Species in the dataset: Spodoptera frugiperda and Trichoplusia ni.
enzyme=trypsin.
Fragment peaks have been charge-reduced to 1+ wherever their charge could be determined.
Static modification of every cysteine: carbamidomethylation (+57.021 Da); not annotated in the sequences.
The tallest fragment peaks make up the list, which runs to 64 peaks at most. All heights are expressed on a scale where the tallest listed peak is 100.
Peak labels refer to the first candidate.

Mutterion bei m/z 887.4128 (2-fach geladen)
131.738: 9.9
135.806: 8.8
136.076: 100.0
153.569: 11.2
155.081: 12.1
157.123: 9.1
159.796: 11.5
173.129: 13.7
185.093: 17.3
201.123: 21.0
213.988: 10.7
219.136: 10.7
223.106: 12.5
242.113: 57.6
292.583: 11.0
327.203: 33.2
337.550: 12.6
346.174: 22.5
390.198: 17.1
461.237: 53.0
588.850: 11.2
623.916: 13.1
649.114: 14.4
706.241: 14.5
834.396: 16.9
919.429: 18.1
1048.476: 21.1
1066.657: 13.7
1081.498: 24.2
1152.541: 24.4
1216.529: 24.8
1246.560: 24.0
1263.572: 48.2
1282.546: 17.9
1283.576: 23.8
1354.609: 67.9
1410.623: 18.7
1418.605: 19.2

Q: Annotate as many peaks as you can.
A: 136.076 -> immonium Y | 461.237 -> y4 | 1263.572 -> y11 | 1246.560 -> y11-NH3 | 346.174 -> b3-H2O | 1048.476 -> y9 | 201.123 -> b2 | 1410.623 -> y12 | 919.429 -> y8 | 390.198 -> y3 | 173.129 -> a2

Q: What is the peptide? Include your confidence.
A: ISYFNTEEETVANEK
Probability: 99%

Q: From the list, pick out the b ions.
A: b2.

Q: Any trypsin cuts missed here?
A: The peptide contains none.

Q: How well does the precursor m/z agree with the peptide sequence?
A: The error is +0.3 ppm, given a calculated m/z of 887.4125.

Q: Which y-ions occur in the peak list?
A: y3, y4, y8, y9, y11 and y12.